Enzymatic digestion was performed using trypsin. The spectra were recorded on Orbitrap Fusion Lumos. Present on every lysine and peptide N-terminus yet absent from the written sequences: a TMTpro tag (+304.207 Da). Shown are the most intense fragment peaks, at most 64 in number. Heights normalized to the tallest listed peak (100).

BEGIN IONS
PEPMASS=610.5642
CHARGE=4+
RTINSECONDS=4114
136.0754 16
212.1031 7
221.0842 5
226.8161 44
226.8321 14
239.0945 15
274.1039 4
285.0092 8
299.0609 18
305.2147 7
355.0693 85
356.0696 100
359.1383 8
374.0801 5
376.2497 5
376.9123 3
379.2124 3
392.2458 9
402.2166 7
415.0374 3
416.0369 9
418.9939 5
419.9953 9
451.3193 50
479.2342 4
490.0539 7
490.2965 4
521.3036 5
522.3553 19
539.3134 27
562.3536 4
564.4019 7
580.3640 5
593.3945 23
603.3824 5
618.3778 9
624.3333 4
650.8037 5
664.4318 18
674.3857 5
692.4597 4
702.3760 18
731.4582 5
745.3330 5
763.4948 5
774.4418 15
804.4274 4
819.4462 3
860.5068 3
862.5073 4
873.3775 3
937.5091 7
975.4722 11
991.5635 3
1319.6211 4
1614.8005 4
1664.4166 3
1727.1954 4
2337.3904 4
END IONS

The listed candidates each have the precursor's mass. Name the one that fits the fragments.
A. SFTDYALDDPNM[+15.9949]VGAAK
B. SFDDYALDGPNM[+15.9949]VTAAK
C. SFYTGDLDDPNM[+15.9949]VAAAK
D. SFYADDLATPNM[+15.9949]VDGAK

C
A count of matched b and y ions gives 5 for A, 5 for B, 9 for C and 5 for D.

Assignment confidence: firm, 99%
Peak assignments:
imm(Y) 136.08
int TGD 274.10
cleaved tag 305.21
int PNM[+15.9949] 359.14
b1 392.25
y1 451.32
b2-H2O 521.30
y2 522.36
b2 539.31
y3 593.39
y4 664.43
a3 674.39
b3 702.38
y5 763.49
b6 975.47
Looks chimeric with: ALEIEEM[+15.9949]QLK (3+), giving y2 564.40, b3 618.38, y3 692.46, b4 731.46, b5 860.51